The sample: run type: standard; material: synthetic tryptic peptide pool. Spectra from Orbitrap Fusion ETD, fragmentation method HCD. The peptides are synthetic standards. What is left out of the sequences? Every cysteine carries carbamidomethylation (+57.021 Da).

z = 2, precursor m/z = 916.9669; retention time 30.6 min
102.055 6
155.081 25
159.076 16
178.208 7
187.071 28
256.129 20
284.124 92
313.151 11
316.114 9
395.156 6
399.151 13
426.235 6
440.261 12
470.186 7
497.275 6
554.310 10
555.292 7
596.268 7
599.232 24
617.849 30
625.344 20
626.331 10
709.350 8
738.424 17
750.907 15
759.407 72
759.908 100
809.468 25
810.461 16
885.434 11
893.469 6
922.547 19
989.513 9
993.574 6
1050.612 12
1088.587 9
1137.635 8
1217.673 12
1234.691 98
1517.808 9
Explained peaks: y4 440.261, y5 554.310, y6 625.344, y7 738.424, y8 809.468, y9 922.547, y10 993.574, y11 1050.612, y12 1137.635, y13 1234.691, y13++ 617.849, y16 1517.808, y16++ 759.407, b2 187.071, b3 316.114, b5 470.186, b6 599.232, y13-NH3 1217.673, b4-H2O 395.156, a2 159.076, int. PG 155.081, int. EPG 284.124, int. PSGA 313.151, int. PSGAL 426.235, int. PSGALA 497.275, imm E 102.055, y16++ isotope 759.908, y8 isotope 810.461
ID: DAEPGEPSGALALANGHVK (probable, 90%)
PTMs: none
Molecular formula: C78H125N23O28
Monoisotopic mass: 1831.9064 Da
Share of listed intensity explained: 85%
Backbone bonds with an ion: 13 of 18
Observed mass: 1831.919 Da